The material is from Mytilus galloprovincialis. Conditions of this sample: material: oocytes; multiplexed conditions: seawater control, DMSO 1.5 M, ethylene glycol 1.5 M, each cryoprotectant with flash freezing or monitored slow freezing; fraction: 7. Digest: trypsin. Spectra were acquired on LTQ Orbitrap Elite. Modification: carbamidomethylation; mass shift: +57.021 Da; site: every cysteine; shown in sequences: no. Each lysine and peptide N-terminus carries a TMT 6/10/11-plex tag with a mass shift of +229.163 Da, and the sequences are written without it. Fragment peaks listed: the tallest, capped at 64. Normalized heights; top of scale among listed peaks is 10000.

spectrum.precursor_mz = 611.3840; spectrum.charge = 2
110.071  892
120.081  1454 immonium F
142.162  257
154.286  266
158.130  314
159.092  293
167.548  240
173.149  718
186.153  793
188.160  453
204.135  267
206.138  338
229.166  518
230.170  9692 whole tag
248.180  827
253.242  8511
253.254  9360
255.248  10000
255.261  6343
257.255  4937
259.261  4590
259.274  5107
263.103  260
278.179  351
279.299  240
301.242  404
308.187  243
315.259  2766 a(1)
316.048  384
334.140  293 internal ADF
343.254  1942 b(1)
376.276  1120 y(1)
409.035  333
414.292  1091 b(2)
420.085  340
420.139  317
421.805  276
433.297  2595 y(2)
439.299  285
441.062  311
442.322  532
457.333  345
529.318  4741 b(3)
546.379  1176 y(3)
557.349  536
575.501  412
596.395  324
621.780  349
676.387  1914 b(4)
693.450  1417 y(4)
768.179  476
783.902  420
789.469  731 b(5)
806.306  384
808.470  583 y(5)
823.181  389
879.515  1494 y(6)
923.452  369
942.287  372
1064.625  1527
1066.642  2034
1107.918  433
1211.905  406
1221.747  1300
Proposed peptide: IADFLGK
Est. probability: 99%
Competing matches: n/a
Mods: only the fixed ones | Formula: C52[13C]8H98N10[15N]2O14 | Calculated mass: 1220.7535 Da | Precursor mass error: -0.0 ppm | Bonds covered: 6 of 6